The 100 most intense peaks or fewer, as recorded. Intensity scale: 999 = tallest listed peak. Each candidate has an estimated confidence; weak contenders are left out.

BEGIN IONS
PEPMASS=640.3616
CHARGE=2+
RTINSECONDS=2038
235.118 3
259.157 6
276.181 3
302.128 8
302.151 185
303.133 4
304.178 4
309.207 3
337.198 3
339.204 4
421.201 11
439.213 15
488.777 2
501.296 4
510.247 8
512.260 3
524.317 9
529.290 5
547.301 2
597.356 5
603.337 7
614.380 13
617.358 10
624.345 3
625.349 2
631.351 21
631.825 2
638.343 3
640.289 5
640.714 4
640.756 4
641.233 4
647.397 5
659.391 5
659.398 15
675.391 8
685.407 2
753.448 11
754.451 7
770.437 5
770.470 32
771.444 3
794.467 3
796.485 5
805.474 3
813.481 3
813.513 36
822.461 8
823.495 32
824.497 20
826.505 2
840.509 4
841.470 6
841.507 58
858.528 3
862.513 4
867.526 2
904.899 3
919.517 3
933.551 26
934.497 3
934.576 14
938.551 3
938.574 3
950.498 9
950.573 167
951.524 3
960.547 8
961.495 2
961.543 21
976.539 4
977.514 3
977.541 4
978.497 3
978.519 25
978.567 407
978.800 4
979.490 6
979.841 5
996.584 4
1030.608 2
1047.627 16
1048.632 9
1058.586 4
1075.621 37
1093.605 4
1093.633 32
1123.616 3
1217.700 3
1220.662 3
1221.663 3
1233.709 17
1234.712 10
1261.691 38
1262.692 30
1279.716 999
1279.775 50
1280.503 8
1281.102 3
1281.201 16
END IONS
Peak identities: 276.181 (a2), 302.151 (y2), 304.178 (b2), 337.198 (int KAH), 339.204 (int PQI), 421.201 (y3-H2O), 439.213 (y3), 488.777 (y8++), 501.296 (a4), 510.247 (y4), 512.260 (b4-NH3), 529.290 (b4), 631.351 (precursor-H2O++), 638.343 (y5), 675.391 (int PQIKAH), 753.448 (b6-NH3), 754.451 (b6-NH3 M+1), 770.470 (b6), 813.513 (a7), 823.495 (b7-H2O), 824.497 (b7-H2O M+1), 841.507 (b7), 950.573 (a8), 961.543 (b8-NH3), 976.539 (y8), 977.541 (y8 M+1), 978.567 (b8), 1047.627 (a9), 1048.632 (a9 M+1), 1058.586 (b9-NH3), 1075.621 (b9), 1123.616 (y9), 1279.716 (precursor)
First choice: RFPQIKAHPW (confidence 90%)
Error: +7.9 ppm; Share of listed intensity explained: 81%; Cleavages seen: 8 of 9; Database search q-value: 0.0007; Neutral mass: 1278.709 Da

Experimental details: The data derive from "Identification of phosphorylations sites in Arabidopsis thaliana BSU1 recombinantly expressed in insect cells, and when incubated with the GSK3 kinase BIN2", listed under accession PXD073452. Origin (species): Arabidopsis thaliana. The study maps in vitro phosphorylation sites of the Arabidopsis phosphatase BSU1 (Kelch domain, phosphatase domain and full-length protein) expressed in baculovirus-infected insect cells. The proteins were analysed alone (control) or after incubation with the GSK3 kinase BIN2 expressed in E. coli, with ATP and MgCl2. Protein cleavage by chymotrypsin.